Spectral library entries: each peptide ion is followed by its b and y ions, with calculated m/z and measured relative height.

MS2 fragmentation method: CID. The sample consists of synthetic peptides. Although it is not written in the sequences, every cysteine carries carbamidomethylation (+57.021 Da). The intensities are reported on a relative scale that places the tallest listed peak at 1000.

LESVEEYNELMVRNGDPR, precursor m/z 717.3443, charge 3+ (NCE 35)
243.134, int 217 b2
272.172, int 490 y2
330.166, int 58 b3
357.686, int 56 y6^2
387.199, int 84 y3
407.220, int 61 y7^2
429.234, int 76 b4
444.220, int 51 y4
472.740, int 52 y8^2
529.282, int 83 y9^2
558.263, int 102 y5
558.277, int 102 b5
650.825, int 149 y11^2
687.320, int 265 b6
732.357, int 176 y12^2
796.878, int 232 y13^2
796.885, int 232 b13^2
813.433, int 37 y7
850.383, int 74 b7
853.906, int 46 b14^2
861.399, int 739 y14^2
882.417, int 77 b15^2
910.933, int 296 y15^2
939.931, int 1000 b16^2
964.426, int 46 b8
1018.971, int 39 y17^2
1057.557, int 19 y9
1093.468, int 22 b9
1206.552, int 73 b10
1337.593, int 35 b11
1436.661, int 53 b12
1592.749, int 6 y13
1592.762, int 6 b13

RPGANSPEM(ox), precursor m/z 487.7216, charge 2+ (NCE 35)
166.053, int 329 y1
191.614, int 5 b4^2
254.161, int 72 b2
292.151, int 10 b6^2
295.096, int 79 y2
311.183, int 20 b3
340.677, int 22 b7^2
382.220, int 62 b4
392.149, int 324 y3
479.181, int 1000 y4
496.263, int 56 b5
583.295, int 563 b6
593.224, int 22 y5
664.261, int 27 y6
680.347, int 60 b7
721.282, int 53 y7
809.390, int 368 b8
818.335, int 3 y8

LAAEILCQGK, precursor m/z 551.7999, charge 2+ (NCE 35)
185.128, int 180 b2
204.134, int 46 y2
256.166, int 112 b3
303.157, int 3 y5^2
332.193, int 111 y3
359.699, int 22 y6^2
385.208, int 327 b4
424.221, int 11 y7^2
492.223, int 838 y4
498.292, int 453 b5
605.308, int 1000 y5
611.376, int 420 b6
718.392, int 662 y6
771.407, int 103 b7
847.434, int 339 y7
899.466, int 112 b8
918.471, int 727 y8
956.487, int 81 b9
989.508, int 85 y9

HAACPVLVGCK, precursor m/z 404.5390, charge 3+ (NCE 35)
147.113, int 101 y1
154.075, int 3 y2^2
209.103, int 14 b2
220.589, int 23 b4^2
232.120, int 86 y4^2
269.116, int 136 b5^2
280.140, int 6 b3
288.662, int 241 y5^2
307.143, int 62 y2
318.650, int 959 b6^2
338.197, int 41 y6^2
364.165, int 323 y3
375.192, int 1000 b7^2
424.726, int 597 b8^2
440.171, int 127 b4
453.237, int 16 b9^2
463.233, int 902 y4
502.257, int 17 y9^2
533.252, int 56 b10^2
537.224, int 12 b5
576.317, int 961 y5
636.292, int 269 b6
675.386, int 12 y6
749.376, int 74 b7
772.439, int 5 y7
848.445, int 1 b8

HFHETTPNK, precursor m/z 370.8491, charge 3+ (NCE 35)
131.081, int 2 y2^2
147.113, int 153 y1
179.608, int 30 y3^2
211.600, int 503 b3^2
230.132, int 146 y4^2
261.156, int 79 y2
276.122, int 725 b4^2
280.656, int 9 y5^2
285.135, int 197 b2
326.646, int 1000 b5^2
345.177, int 105 y6^2
358.208, int 951 y3
377.169, int 104 b6^2
413.706, int 72 y7^2
422.194, int 365 b3
425.696, int 39 b7^2
459.256, int 460 y4
482.717, int 589 b8^2
487.241, int 307 y8^2
551.236, int 88 b4
560.304, int 439 y5
652.284, int 35 b5
689.346, int 120 y6
753.331, int 124 b6
826.405, int 1 y7
850.384, int 1 b7

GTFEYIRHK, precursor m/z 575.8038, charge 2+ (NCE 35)
277.182, int 209 y4^2
284.172, int 205 y2
306.145, int 31 b3
358.714, int 53 y5^2
423.235, int 198 y6^2
434.222, int 36 b7^2
435.187, int 155 b4
440.273, int 726 y3
496.769, int 1000 y7^2
502.751, int 359 b8^2
547.293, int 284 y8^2
553.357, int 987 y4
598.251, int 101 b5
711.335, int 61 b6
716.420, int 831 y5
845.463, int 376 y6
867.436, int 701 b7
992.531, int 123 y7
1004.495, int 628 b8

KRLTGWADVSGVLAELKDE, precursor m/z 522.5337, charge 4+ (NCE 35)
148.060, int 11 y1
167.117, int 1 b4^3
186.124, int 1 b5^3
196.095, int 1 y3^2
248.150, int 7 b6^3
263.087, int 97 y2
285.203, int 6 b2
310.171, int 16 b8^3
317.158, int 21 y5^2
352.677, int 90 y6^2
372.205, int 7 b10^3
391.182, int 138 y3
391.212, int 138 b11^3
398.287, int 10 b3
407.240, int 14 b7^2
409.219, int 218 y7^2
424.235, int 102 b12^3
461.930, int 437 b13^3
485.609, int 384 b14^3
487.264, int 36 y9^2
499.335, int 19 b4
504.266, int 421 y4
514.288, int 65 b9^2
528.623, int 57 b15^3
556.357, int 9 b5
557.804, int 16 b10^2
566.318, int 129 b16^3
580.314, int 7 y11^2
586.315, int 166 b11^2
609.016, int 417 b17^3
633.309, int 304 y5
635.849, int 1000 b12^2
637.827, int 27 y12^2
647.358, int 329 b18^3
653.678, int 85 y18^3
673.346, int 13 y13^2
692.391, int 555 b13^2
704.346, int 299 y6
727.909, int 268 b14^2
742.436, int 3 b6
766.386, int 11 y14^2
792.431, int 170 b15^2
813.473, int 5 b7
817.430, int 42 y7
845.420, int 17 y16^2
848.973, int 224 b16^2
916.499, int 7 y8
928.500, int 1 b8
970.534, int 1 b18^2
1027.568, int 1 b9
1159.620, int 1 y11